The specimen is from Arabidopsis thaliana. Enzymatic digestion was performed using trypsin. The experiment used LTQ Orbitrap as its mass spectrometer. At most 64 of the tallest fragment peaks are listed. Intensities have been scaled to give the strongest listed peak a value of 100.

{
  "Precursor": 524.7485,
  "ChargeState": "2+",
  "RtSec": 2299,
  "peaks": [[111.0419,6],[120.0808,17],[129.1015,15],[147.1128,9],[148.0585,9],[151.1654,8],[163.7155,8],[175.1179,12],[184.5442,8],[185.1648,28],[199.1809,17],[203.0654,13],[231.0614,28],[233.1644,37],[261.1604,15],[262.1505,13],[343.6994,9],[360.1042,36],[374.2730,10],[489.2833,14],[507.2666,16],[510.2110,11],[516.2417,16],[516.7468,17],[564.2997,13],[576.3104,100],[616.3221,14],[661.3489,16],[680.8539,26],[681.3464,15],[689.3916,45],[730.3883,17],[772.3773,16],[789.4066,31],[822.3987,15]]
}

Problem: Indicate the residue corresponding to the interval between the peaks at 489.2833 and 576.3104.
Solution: The residue matching the gap of 87.0271 is serine (S), residue mass 87.0320.

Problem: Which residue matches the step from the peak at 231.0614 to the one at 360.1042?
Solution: The two peaks differ by 129.0428; this matches glutamate (E), residue mass 129.0426.

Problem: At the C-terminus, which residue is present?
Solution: Residue: arginine (R).

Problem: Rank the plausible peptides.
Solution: DDEISQVSR
Match probability: 0.99

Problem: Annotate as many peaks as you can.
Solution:
175.1179 → y1+
203.0654 → a2+
231.0614 → b2+
262.1505 → y2+
360.1042 → b3+
489.2833 → y4+
516.2417 → parent-NH3++
516.7468 → parent-NH3++ M+1
576.3104 → y5+
689.3916 → y6+

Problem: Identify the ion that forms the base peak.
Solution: The signal at m/z 576.3104 corresponds to y5+, namely the last 5 residues (SQVSR), charge 1+.

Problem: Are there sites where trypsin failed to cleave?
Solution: Zero missed sites.

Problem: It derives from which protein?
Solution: Sister chromatid cohesion protein PDS5 homolog C (PDS5C, Q8GUP3), residues 203 to 211 (not unique: other genes encoding it, 1).

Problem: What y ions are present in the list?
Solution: y1, y2, y4, y5 and y6.